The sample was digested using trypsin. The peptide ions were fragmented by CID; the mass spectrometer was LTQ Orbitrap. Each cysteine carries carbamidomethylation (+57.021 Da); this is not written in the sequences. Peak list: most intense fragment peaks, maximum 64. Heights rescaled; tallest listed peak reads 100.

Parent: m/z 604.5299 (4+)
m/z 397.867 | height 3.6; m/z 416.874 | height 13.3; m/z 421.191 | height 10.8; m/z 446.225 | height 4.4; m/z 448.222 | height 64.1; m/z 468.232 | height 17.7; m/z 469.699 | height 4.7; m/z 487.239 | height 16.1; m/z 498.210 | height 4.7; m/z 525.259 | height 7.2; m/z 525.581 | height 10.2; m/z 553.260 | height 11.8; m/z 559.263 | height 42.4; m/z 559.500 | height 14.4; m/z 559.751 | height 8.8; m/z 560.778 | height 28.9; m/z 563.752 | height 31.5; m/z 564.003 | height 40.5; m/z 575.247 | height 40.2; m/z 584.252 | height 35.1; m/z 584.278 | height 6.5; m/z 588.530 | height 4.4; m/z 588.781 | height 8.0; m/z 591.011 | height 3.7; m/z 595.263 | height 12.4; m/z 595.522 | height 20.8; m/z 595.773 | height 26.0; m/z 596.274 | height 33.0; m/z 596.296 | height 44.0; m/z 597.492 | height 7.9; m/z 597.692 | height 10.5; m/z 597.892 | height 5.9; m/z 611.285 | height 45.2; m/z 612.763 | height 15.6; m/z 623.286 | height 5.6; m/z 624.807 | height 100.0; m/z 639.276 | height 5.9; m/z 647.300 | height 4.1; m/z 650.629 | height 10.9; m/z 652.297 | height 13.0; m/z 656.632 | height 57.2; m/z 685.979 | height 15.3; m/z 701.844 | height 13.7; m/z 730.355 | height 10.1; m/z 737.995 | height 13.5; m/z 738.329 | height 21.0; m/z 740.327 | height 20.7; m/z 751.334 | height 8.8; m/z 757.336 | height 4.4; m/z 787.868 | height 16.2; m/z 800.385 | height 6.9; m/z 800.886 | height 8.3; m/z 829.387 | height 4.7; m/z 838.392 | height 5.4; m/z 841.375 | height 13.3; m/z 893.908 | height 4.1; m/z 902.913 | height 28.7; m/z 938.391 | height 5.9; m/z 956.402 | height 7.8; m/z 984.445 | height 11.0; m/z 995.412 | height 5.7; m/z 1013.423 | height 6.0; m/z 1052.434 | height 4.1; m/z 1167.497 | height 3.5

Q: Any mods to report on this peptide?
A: Yes, oxidation on M23.

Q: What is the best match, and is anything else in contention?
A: RSAHGPLGDSAAAGPGGDTEYPM[+15.9949]GK 0.99

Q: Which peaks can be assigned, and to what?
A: 397.867 (b13^3); 416.874 (b14^3); 421.191 (y7^2); 446.225 (b9^2); 448.222 (y4); 468.232 (b16^3); 469.699 (y8-H2O^2); 487.239 (b17^3); 498.210 (y9-H2O^2); 525.259 (b11^2); 525.581 (b18^3); 559.263 (b19^3); 560.778 (b12^2); 575.247 (y11-H2O^2); 584.252 (y11^2); 588.530 (p-CH4SO^4); 588.781 (p-CH4SO^4 M+1); 596.296 (b13^2); 611.285 (y5); 612.763 (y12^2); 624.807 (b14^2); 639.276 (y13-H2O^2); 656.632 (b21^3); 701.844 (b16^2); 730.355 (b17^2); 737.995 (b23^3); 738.329 (b23^3 M+1); 740.327 (y6); 787.868 (b18^2); 829.387 (b19-H2O^2); 838.392 (b19^2); 841.375 (y7); 893.908 (b20-H2O^2); 902.913 (b20^2); 938.391 (y8-H2O); 956.402 (y8); 984.445 (b21^2); 995.412 (y9-H2O); 1013.423 (y9); 1052.434 (y10-H2O); 1167.497 (y11)